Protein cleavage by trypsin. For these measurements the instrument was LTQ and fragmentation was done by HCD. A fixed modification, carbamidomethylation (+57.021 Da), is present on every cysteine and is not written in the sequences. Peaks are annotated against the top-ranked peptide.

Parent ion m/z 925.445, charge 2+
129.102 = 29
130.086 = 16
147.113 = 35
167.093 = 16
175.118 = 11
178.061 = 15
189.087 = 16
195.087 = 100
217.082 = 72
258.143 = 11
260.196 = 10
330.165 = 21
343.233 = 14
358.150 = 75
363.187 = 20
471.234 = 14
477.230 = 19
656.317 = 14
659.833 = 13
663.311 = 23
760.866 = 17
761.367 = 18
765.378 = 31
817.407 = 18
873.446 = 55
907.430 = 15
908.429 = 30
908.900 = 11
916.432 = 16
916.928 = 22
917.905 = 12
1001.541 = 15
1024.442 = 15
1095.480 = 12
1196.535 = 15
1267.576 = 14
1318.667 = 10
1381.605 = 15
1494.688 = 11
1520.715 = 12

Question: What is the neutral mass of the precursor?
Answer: From (m/z − 1.00728) × 2 we get 1848.875 Da.

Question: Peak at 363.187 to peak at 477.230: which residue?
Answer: Observed 114.043, residue mass 114.043, matched to asparagine (N).

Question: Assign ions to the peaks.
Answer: 147.11: y1+; 363.19: y3+; 477.23: y4+; 663.31: y5+; 873.45: y7+; 1001.54: y8+; 1318.67: y11+; 659.83: y11++; 1520.72: y13+; 760.87: y13++; 817.41: y14++; 217.08: b2+; 330.17: b3+; 129.10: y1-H2O+; 130.09: y1-NH3+; 258.14: y2-H2O+; 189.09: a2+; 916.43: p-H2O++; 916.93: p-NH3++; 761.37: y13++ iso1

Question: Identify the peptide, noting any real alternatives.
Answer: SEISDSTEKPIWNSEK
P(correct): 0.99

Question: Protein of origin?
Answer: Phosphatidylserine decarboxylase proenzyme 3 (PSD3, A4GNA8), residues 84 to 99 (other genes whose proteins hold it: 1).

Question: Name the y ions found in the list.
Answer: y1, y3, y4, y5, y7, y8, y11, y13 and y14.